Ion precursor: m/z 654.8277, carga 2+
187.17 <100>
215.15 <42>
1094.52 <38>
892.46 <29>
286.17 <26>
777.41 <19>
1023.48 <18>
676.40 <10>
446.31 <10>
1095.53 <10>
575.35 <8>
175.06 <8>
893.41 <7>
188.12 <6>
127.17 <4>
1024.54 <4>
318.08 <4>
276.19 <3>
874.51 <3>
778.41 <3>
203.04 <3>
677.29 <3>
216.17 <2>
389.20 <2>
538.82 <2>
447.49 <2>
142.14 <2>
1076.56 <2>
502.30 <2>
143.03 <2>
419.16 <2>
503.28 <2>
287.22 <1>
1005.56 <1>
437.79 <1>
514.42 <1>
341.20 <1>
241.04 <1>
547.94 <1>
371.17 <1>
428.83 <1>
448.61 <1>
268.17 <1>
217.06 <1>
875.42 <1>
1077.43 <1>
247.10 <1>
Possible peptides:
  TIAMDTTEGLTR (secure)
Modifications: none
Elemental formula: C53H93N15O21S
Theoretical neutral mass: 1307.6391 Da
Explained intensity: 88%
Backbone bonds with an ion: 9 of 11
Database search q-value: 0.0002
Source protein: ATP synthase subunit beta (atpD, A0A147J474)
Location: 67-78
Residues the ladder does not order: T1-I2, G9-L10
Annotation: {"a2": 187.17, "b2": 215.15, "y10": 1094.52, "y8": 892.46, "b3": 286.17, "y7": 777.41, "y9": 1023.48, "y6": 676.40, "y4": 446.31, "y10 iso1": 1095.53, "y5": 575.35, "y1": 175.06, "y8 iso1": 893.41, "y9 iso1": 1024.54, "y2": 276.19, "y8-H2O": 874.51, "y7 iso1": 778.41, "y6 iso1": 677.29, "y10-H2O 2+": 538.82, "y4 iso1": 447.49, "b3-H2O": 268.17}

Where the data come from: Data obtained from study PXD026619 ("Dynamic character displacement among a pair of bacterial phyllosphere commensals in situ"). Organisms in this study: Rhizobium sp. Leaf68 and Sphingomonas sp. Leaf257. Digestion was done with trypsin. Instrument: Orbitrap Fusion; fragmentation: HCD. Fragment masses are of low resolution, good to about 0.5 m/z.